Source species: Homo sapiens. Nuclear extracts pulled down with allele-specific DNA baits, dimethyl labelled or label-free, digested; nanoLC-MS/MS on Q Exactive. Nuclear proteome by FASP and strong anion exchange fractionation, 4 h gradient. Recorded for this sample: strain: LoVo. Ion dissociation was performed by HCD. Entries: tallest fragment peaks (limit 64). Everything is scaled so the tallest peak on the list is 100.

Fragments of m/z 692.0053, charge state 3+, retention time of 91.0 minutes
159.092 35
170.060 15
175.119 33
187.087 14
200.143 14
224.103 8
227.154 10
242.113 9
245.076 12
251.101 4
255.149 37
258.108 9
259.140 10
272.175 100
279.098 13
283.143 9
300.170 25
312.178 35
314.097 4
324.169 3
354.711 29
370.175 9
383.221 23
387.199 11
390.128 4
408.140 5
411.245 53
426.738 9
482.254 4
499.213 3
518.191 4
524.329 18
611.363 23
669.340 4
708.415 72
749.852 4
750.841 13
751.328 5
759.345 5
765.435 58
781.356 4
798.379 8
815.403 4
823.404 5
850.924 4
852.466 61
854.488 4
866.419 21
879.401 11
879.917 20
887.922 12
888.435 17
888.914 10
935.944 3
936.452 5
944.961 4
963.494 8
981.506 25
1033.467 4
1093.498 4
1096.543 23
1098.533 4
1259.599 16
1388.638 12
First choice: WISK(+43.01)QEYDESGPSIVHR
Match probability: 65%
Next best: (+43.01)-WISKQEYDESGPSIVHR (35%)
These differ only in where the modification sits.
Interpreted peaks (first sequence): 159.092 is immonium W | 175.119 is y1+ | 224.103 is int(SGP-H2O) | 242.113 is int(SGP) | 245.076 is int(DE) | 251.101 is int(YD-CO) | 258.108 is int(QE) | 259.140 is int(SK(+43.01)) | 272.175 is a2+ | 279.098 is int(YD) | 300.170 is b2+ | 312.178 is y2+ | 354.711 is y6++ | 383.221 is y7++ | 387.199 is b3+ | 390.128 is int(EYD-H2O) | 408.140 is int(EYD) | 411.245 is y3+ | 426.738 is y8++ | 482.254 is y9-H2O++ | 524.329 is y4+ | 611.363 is y5+ | 669.340 is b5-NH3+ | 708.415 is y6+ | 749.852 is y13-H2O++ | 765.435 is y7+ | 798.379 is b6-NH3+ | 815.403 is b6+ | 852.466 is y8+ | 879.401 is y15-NH3++ | 887.922 is y15++ | 935.944 is y16-NH3++ | 936.452 is y16-NH3++ iso1 | 963.494 is y9-H2O+ | 981.506 is y9+ | 1093.498 is b8+ | 1096.543 is y10+ | 1259.599 is y11+ | 1388.638 is y12+